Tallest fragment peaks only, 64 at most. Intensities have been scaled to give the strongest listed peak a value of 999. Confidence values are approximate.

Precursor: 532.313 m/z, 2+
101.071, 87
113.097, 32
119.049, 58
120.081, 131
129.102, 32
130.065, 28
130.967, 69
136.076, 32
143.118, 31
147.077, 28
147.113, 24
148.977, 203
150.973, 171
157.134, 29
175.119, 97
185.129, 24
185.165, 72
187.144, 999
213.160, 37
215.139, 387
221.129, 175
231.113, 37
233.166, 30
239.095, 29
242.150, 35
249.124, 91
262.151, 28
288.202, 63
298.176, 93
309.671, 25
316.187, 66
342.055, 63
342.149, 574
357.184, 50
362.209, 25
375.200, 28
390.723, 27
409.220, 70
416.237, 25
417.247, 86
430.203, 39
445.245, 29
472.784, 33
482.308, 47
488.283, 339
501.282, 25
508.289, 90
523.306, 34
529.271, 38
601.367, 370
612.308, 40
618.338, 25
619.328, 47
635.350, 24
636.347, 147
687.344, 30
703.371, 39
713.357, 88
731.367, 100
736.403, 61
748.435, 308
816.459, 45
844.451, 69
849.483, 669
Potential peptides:
  TLTFLAERL	0.99
Mods: none
Formula: C49H82N12O14
Explained intensity: 58%
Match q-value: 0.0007
Organism: Burkholderia thailandensis
Assignments: 288.202 (y2); 417.247 (y3); 488.283 (y4); 601.367 (y5); 748.435 (y6); 849.483 (y7); 215.139 (b2); 316.187 (b3); 416.237 (y7-H2O(2+)); 472.784 (y8-H2O(2+)); 298.176 (b3-H2O); 445.245 (b4-H2O); 187.144 (a2); 523.306 (prec-H2O(2+)); 157.134 (LA-CO internal); 185.129 (LA internal); 221.129 (TF-CO internal); 231.113 (TF-H2O internal); 249.124 (TF internal); 362.209 (LTF internal); 120.081 (imm F)

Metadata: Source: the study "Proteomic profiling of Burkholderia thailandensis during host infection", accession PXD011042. The study's record names Homo sapiens and Burkholderia thailandensis. Sample conditions: extract: total lysate (input); fraction: gel band 9. Protease for the digest: trypsin. The data come from Q Exactive.